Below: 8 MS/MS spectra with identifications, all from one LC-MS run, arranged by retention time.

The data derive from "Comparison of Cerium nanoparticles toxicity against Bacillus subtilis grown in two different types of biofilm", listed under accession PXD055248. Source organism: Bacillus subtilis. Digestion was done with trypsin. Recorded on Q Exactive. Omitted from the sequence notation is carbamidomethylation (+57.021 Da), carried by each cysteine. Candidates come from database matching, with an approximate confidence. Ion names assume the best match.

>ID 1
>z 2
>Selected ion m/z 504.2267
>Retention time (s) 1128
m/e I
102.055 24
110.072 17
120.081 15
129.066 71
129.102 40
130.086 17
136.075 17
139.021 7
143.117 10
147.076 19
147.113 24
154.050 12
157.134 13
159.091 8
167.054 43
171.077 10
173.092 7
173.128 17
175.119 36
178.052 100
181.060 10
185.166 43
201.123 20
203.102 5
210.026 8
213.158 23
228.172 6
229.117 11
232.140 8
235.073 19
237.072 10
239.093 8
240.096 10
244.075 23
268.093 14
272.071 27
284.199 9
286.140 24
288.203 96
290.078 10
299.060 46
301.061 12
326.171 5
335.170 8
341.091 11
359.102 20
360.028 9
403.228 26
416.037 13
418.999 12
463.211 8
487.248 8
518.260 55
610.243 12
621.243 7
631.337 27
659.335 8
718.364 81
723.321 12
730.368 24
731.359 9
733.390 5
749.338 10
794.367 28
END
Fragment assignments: 288.203 -> y2 | 718.364 -> y6 | 518.260 -> y4 | 175.119 -> y1 | 272.071 -> b2-H2O | 631.337 -> y5 | 403.228 -> y3 | 102.055 -> a1 | 359.102 -> b3-H2O | 290.078 -> b2
Rank 1: ECSLDDIR
Confidence: secure
Monoisotopic mass: 1006.4390 Da
Precursor mass error: -0.1 ppm
Protein: Galactokinase (galK, P39574)
Species: Bacillus subtilis
Stretches of unproven order: E1-C2

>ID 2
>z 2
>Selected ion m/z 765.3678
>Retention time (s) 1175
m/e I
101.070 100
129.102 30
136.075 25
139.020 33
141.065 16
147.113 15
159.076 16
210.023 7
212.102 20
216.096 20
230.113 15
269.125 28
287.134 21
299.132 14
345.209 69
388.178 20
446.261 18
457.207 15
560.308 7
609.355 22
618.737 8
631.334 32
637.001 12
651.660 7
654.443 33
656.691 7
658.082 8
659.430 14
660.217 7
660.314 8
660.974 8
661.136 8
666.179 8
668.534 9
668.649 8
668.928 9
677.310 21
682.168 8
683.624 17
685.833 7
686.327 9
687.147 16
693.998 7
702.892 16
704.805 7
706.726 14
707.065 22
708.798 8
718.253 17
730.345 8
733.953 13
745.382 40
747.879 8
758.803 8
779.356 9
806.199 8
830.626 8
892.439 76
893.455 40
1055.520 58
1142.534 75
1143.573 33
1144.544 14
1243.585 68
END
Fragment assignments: 101.070 -> Imm-Q | 892.439 -> y8 | 1142.534 -> y10 | 345.209 -> y3 | 1243.585 -> y11 | 1055.520 -> y9 | 745.382 -> y7 | 631.334 -> y6 | 129.102 -> y1-H2O | 269.125 -> b3-H2O | 136.075 -> Imm-Y | 677.310 -> y12-H2O^2 | 287.134 -> b3 | 388.178 -> b4 | 216.096 -> int(SQ) | 212.102 -> int(QT-H2O) | 446.261 -> y4 | 159.076 -> b2 | 141.065 -> b2-H2O | 147.113 -> y1 | 457.207 -> b5-H2O | 230.113 -> int(QT) | 686.327 -> y12^2 | 560.308 -> y5
Rank 1: ASQTSYFNANTPTK
Confidence: secure
Monoisotopic mass: 1528.7158 Da
Precursor mass error: +3.4 ppm
Protein: Transcriptional regulatory protein ResD (resD, P35163)
Species: Bacillus subtilis
Stretches of unproven order: A1-S2, P12-T13

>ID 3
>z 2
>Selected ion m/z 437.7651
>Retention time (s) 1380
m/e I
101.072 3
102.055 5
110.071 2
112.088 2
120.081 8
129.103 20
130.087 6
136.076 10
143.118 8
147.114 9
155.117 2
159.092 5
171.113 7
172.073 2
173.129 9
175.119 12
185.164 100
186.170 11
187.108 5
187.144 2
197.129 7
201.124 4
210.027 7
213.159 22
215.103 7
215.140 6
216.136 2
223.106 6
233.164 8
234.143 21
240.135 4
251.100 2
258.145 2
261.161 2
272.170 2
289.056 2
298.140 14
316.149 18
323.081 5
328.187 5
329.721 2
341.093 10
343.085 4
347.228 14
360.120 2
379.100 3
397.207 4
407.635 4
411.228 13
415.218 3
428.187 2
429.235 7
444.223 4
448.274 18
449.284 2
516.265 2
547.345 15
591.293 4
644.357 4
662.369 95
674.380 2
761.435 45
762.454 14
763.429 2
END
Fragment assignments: 185.164 -> a2 | 662.369 -> y6 | 761.435 -> y7 | 213.159 -> b2 | 234.143 -> y2 | 129.103 -> y1-H2O | 448.274 -> y4 | 316.149 -> int(DVT) | 547.345 -> y5 | 298.140 -> int(DVT-H2O) | 347.228 -> y3 | 186.170 -> a2 13C | 147.114 -> y1 | 173.129 -> int(VT-CO) | 215.103 -> int(VD) | 429.235 -> int(DVTL) | 197.129 -> int(TL-H2O) | 215.140 -> int(TL) | 130.087 -> y1-NH3 | 328.187 -> b3 | 187.108 -> int(VD-CO) | 644.357 -> y6-H2O | 201.124 -> int(VT) | 415.218 -> int(VDVT) | 216.136 -> y2-H2O | 187.144 -> int(TL-CO)
Rank 1: IVDVTLSK
Confidence: secure
Monoisotopic mass: 873.5171 Da
Precursor mass error: -1.7 ppm
Protein: Porphobilinogen deaminase (hemC, P16616)
Species: Bacillus subtilis
Stretches of unproven order: none

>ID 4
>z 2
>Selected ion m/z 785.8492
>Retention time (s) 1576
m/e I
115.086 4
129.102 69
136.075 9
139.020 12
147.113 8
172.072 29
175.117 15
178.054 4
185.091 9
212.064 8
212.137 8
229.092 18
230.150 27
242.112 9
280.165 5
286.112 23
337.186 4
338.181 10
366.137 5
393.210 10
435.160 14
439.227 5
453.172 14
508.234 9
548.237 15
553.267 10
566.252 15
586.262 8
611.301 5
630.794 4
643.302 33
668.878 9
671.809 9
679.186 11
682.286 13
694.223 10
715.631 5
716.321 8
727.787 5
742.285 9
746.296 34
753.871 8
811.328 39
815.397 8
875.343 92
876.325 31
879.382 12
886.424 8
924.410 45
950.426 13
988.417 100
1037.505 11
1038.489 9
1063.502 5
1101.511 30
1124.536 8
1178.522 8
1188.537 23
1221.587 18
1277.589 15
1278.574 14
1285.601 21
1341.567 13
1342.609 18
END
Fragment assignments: 988.417 -> y7 | 875.343 -> y6 | 746.296 -> y5 | 643.302 -> y10^2 | 1101.511 -> y8 | 172.072 -> b2 | 1188.537 -> y9 | 286.112 -> b4 | 1285.601 -> y10 | 1221.587 -> y10-CH4SO | 229.092 -> b3 | 1342.609 -> y11 | 566.252 -> b7-NH3 | 175.117 -> y1 | 453.172 -> b6-NH3 | 1037.505 -> y8-CH4SO | 338.181 -> y2 | 185.091 -> int(PS) | 242.112 -> int(GPS) | 136.075 -> Imm-Y | 671.809 -> y11^2 | 586.262 -> y4 | 212.064 -> b3-NH3 | 1124.536 -> y9-CH4SO | 366.137 -> b5-NH3 | 611.301 -> y10-CH4SO^2 | 439.227 -> y3
Rank 1: NGGGPSLIECM[Oxidation]TYR
Confidence: probable
Monoisotopic mass: 1569.6916 Da
Precursor mass error: -4.9 ppm
Protein: Acetoin:2,6-dichlorophenolindophenol oxidoreductase subunit alpha (acoA, O31404)
Species: Bacillus subtilis
Stretches of unproven order: N1-G2

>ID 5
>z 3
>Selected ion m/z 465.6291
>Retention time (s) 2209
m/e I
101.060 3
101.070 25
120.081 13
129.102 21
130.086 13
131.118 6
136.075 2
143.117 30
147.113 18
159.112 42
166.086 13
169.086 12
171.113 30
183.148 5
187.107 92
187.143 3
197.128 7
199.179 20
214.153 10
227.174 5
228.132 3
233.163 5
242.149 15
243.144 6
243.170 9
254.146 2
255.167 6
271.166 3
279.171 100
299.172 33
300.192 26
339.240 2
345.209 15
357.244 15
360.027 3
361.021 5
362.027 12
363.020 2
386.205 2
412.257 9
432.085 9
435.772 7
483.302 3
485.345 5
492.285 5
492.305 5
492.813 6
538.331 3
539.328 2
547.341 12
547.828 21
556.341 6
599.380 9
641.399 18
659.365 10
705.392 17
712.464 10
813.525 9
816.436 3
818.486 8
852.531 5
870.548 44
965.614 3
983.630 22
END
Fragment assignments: 870.548 -> y8 | 299.172 -> int(GLQ) | 171.113 -> b2 | 143.117 -> a2 | 300.192 -> y5^2 | 101.070 -> Imm-Q | 983.630 -> y9 | 547.828 -> y10-NH3^2 | 129.102 -> y1-H2O | 147.113 -> y1 | 641.399 -> y12^2 | 357.244 -> y3 | 130.086 -> y1-NH3 | 547.341 -> y10-H2O^2 | 712.464 -> y6 | 412.257 -> b4 | 599.380 -> y5 | 243.170 -> y2-NH3 | 813.525 -> y7 | 435.772 -> y8^2 | 556.341 -> y10^2 | 852.531 -> y8-H2O | 485.345 -> y4 | 965.614 -> y9-H2O | 483.302 -> y9-H2O^2 | 339.240 -> y3-H2O | 386.205 -> int(GTLN)
Rank 1: IGLQIGTLNKPIK
Confidence: secure
Monoisotopic mass: 1393.8657 Da
Precursor mass error: -0.2 ppm
Protein: GTP cyclohydrolase 1 type 2 homolog (yqfO, P54472)
Species: Bacillus subtilis
Stretches of unproven order: P11-I12

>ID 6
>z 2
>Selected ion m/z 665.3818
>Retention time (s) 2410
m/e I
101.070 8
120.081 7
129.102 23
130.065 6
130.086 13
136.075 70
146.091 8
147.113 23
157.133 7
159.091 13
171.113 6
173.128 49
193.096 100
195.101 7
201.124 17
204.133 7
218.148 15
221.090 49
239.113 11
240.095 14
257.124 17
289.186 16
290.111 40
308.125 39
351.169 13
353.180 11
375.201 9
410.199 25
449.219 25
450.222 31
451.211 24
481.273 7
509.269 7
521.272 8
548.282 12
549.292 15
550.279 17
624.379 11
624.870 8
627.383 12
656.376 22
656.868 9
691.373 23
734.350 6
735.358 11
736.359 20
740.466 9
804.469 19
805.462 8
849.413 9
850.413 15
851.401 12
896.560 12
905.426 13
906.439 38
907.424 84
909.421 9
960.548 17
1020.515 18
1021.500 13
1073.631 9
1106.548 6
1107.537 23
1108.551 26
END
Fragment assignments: 410.199 -> b4-NH3 | 129.102 -> y1-H2O | 691.373 -> y7 | 147.113 -> y1 | 656.376 -> precursor-H2O^2 | 804.469 -> y8 | 257.124 -> b2 | 960.548 -> y10 | 240.095 -> b2-NH3 | 130.086 -> y1-NH3 | 351.169 -> y3 | 627.383 -> y7-CH4SO | 239.113 -> b2-H2O | 353.180 -> b3-NH3 | 1073.631 -> y11 | 740.466 -> y8-CH4SO | 656.868 -> precursor-NH3^2 | 101.070 -> a1 | 521.272 -> y5 | 204.133 -> y2 | 509.269 -> b5-NH3
Rank 1: QQIGVIGLAVM[Oxidation]GK
Confidence: secure
Monoisotopic mass: 1328.7486 Da
Precursor mass error: +0.3 ppm
Protein: 6-phosphogluconate dehydrogenase, NADP(+)-dependent, decarboxylating (gndA, P80859)
Species: Bacillus subtilis
Stretches of unproven order: G4-V5, G7-L8, A9-V10

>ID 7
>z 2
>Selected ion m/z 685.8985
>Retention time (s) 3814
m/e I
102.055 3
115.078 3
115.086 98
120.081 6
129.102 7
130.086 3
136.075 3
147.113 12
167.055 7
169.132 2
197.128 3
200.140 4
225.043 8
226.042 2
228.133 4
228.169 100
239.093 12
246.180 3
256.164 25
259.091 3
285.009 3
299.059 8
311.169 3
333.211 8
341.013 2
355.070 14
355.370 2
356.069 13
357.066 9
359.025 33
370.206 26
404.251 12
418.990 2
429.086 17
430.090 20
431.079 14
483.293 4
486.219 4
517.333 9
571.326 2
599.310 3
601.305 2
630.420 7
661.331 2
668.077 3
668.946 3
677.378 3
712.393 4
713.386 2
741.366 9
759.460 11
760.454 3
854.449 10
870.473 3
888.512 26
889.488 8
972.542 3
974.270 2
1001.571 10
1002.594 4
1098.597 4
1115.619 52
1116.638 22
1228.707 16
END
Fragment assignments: 228.169 -> a3 | 1115.619 -> y10 | 370.206 -> b4 | 888.512 -> y8 | 256.164 -> b3 | 147.113 -> y1 | 1001.571 -> y9 | 129.102 -> y1-H2O | 1098.597 -> y10-NH3 | 483.293 -> b5 | 677.378 -> precursor-NH3^2 | 246.180 -> y2 | 870.473 -> y8-H2O | 130.086 -> y1-NH3
Rank 1: LAANLGTRDRGVK
Confidence: probable
Monoisotopic mass: 1369.7790 Da
Precursor mass error: +2.5 ppm
Protein: N-acetylmuramoyl-L-alanine amidase LytC (lytC, Q02114)
Species: Bacillus subtilis
Stretches of unproven order: L1-A3, G6-G11

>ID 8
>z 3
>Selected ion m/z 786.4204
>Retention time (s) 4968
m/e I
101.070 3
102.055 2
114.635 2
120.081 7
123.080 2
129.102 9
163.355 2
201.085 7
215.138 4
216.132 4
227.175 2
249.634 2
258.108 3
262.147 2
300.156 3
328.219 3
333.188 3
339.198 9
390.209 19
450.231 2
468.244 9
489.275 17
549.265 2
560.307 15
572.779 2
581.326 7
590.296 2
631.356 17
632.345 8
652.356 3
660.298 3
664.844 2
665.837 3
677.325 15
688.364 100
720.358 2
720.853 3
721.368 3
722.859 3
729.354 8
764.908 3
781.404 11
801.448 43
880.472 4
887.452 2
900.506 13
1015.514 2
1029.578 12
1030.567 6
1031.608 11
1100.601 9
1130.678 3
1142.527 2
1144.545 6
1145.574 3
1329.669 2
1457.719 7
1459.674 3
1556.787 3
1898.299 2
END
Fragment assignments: 688.364 -> y8 | 801.448 -> y9 | 390.209 -> y4 | 631.356 -> y7 | 489.275 -> y5 | 560.307 -> y6 | 677.325 -> b6 | 900.506 -> y10 | 1029.578 -> y11 | 1100.601 -> y12 | 339.198 -> int(QPL) | 468.244 -> int(PLQE) | 729.354 -> b13^2 | 581.326 -> int(PLQEL) | 1457.719 -> b13 | 120.081 -> Imm-F | 201.085 -> int(AE) | 1144.545 -> b10 | 216.132 -> b2 | 333.188 -> y3 | 1556.787 -> b14 | 720.853 -> b13-NH3^2 | 101.070 -> Imm-Q | 300.156 -> int(AEV) | 660.298 -> b6-NH3 | 258.108 -> int(QE) | 887.452 -> b8 | 720.358 -> b13-H2O^2 | 572.779 -> b10^2 | 664.844 -> b12^2 | 549.265 -> b5 | 1015.514 -> b9 | 262.147 -> y2 | 102.055 -> Imm-E
Rank 1: SKEGFQPLQELAEVLGAAVGASR
Confidence: secure
Monoisotopic mass: 2356.2387 Da
Precursor mass error: +0.3 ppm
Protein: Electron transfer flavoprotein subunit alpha (etfA, P94551)
Species: Bacillus subtilis
Stretches of unproven order: S1-K2, E3-F5, P7-L8, S22-R23